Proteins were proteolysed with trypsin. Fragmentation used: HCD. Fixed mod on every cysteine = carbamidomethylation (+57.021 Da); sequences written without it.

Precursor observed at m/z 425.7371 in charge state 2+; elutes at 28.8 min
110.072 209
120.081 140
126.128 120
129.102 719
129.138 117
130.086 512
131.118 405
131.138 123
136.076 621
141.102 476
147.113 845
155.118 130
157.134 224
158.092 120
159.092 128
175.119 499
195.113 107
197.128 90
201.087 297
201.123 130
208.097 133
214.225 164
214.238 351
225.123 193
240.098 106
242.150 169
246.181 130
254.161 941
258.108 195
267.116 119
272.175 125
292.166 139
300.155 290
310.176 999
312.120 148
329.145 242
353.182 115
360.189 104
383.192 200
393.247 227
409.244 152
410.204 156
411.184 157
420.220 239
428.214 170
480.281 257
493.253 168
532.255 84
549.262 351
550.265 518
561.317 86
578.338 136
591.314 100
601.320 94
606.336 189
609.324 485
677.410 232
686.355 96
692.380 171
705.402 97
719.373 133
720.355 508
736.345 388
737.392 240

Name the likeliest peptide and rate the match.
  IQEAVYK	0.99

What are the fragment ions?
129.102 -> y1-H2O; 130.086 -> y1-NH3; 136.076 -> Imm-Y; 147.113 -> y1; 225.123 -> b2-NH3; 242.150 -> b2; 292.166 -> y2-H2O; 300.155 -> int(EAV); 310.176 -> y2; 329.145 -> int(QEA); 353.182 -> b3-H2O; 360.189 -> y6-H2O^2+; 409.244 -> y3; 428.214 -> int(QEAV); 480.281 -> y4; 591.314 -> y5-H2O; 609.324 -> y5; 686.355 -> b6-H2O; 719.373 -> y6-H2O; 720.355 -> y6-NH3

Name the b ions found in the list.
b2.

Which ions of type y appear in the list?
y1, y2, y3, y4 and y5.